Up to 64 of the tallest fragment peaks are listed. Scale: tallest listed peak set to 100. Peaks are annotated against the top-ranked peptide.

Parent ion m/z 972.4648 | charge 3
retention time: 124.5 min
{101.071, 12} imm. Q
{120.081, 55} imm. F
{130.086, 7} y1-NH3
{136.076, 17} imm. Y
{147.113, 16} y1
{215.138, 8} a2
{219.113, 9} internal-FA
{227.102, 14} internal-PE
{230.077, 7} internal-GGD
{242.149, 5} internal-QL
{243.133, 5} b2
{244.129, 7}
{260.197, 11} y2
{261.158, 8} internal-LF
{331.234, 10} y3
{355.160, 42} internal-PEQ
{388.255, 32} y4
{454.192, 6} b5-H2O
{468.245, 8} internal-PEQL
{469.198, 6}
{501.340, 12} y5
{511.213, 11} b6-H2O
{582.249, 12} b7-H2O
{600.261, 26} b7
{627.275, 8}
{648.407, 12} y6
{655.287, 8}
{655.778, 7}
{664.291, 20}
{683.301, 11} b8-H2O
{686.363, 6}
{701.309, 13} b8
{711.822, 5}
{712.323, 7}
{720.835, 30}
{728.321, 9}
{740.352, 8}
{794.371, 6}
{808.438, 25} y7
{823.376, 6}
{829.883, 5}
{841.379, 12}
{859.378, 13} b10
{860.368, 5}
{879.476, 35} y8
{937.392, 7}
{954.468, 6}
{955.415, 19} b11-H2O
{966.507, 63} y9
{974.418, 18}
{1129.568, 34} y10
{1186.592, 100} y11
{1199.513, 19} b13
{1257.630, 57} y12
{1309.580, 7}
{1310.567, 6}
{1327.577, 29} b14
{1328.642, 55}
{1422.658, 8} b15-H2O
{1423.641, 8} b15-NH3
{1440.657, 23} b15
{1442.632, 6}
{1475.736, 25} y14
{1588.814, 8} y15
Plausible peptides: {"ELGGDGATGTNPEQLFAAGYSAC[Carbamidomethyl]FLGALK": "99%"}
PTMs: carbamidomethylation on C23
Chemical formula: C128H195N33O43S
Precursor mass error: -2.8 ppm
Intensity explained: 76%
Cleavages seen: 19 of 28
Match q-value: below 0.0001
Order not fixed by the main ion series: E1-L2, G3-A7, G9-T10, N11-E13, F16-A17

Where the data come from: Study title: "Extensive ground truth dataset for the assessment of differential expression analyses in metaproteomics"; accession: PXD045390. Digestion protease: trypsin. The spectra come from Orbitrap Exploris 480, and fragmentation was by HCD.